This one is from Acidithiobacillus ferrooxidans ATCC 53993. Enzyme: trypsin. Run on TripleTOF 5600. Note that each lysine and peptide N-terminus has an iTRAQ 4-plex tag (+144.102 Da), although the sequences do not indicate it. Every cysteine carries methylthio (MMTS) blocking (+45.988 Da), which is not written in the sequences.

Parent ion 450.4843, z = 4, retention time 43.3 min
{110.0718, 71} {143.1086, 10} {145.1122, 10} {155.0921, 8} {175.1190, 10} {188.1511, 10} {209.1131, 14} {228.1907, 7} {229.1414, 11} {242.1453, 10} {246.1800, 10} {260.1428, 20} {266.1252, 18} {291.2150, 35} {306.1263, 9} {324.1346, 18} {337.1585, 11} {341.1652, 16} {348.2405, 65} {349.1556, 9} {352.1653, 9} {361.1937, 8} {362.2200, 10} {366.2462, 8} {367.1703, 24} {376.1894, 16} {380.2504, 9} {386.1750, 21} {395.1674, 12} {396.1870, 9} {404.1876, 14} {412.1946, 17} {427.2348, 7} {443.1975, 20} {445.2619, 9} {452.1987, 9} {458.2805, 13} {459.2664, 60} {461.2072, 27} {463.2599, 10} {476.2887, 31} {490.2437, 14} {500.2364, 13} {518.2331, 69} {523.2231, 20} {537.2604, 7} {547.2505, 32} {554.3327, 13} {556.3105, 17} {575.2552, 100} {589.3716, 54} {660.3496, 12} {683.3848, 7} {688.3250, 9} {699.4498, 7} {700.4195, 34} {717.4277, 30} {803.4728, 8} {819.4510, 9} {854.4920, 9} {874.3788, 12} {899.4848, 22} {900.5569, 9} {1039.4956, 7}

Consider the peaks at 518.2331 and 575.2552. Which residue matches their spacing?
The gap is 57.0221, which matches glycine (G), residue mass 57.0215.

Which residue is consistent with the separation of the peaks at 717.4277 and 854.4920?
A gap of 137.0643 fits histidine (H), residue mass 137.0589.

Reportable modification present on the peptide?
No, none.

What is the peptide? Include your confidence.
DGSGGGLADAHQLQGK (0.99)

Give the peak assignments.
110.0718 immonium H, 266.1252 internal HQ, 291.2150 y1, 337.1585 internal AHQ, 348.2405 y2, 376.1894 a3, 386.1750 b3-H2O, 395.1674 internal ADAH, 404.1876 b3, 443.1975 b4-H2O, 458.2805 y3-H2O, 459.2664 y3-NH3, 461.2072 b4, 463.2599 y7++, 476.2887 y3, 518.2331 b5, 556.3105 y9++, 575.2552 b6, 589.3716 y4, 688.3250 b7, 700.4195 y5-NH3, 717.4277 y5, 854.4920 y6

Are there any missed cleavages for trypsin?
Count: 0.

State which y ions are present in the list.
y1, y2, y3, y4, y5, y6, y7 and y9.

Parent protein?
Bifunctional purine biosynthesis protein PurH (purH, B5EL42), residues 234 to 249.